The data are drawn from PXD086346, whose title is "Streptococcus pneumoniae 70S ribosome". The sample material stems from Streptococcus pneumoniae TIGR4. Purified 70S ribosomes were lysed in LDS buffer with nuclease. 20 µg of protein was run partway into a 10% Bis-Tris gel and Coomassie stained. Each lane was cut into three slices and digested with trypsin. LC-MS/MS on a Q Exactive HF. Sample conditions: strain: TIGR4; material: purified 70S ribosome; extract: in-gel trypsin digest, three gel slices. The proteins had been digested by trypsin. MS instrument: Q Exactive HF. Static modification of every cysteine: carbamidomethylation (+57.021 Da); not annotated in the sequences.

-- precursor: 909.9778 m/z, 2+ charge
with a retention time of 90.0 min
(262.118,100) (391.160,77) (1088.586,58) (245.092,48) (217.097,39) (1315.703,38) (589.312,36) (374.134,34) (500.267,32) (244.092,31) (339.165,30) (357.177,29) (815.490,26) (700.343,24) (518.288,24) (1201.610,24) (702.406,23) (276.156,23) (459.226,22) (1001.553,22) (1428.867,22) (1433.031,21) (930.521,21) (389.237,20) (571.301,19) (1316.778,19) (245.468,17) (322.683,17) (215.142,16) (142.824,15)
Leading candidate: FNELNLSADLLAEIEK
Match confidence: very high
Modifications: none | Formula: C81H131N19O28 | Intensity explained: 75% | Cleavages seen: 12 of 15 | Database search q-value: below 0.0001
Assignments:
- b2, 262.118
- b3, 391.160
- y10, 1088.586
- b2-NH3, 245.092
- y12, 1315.703
- y5, 589.312
- b3-NH3, 374.134
- y4-H2O, 500.267
- internal NE, 244.092
- internal NEL-H2O, 339.165
- internal NEL, 357.177
- y7, 815.490
- y4, 518.288
- y6, 702.406
- y2, 276.156
- y9, 1001.553
- y8, 930.521
- y3, 389.237
- y5-H2O, 571.301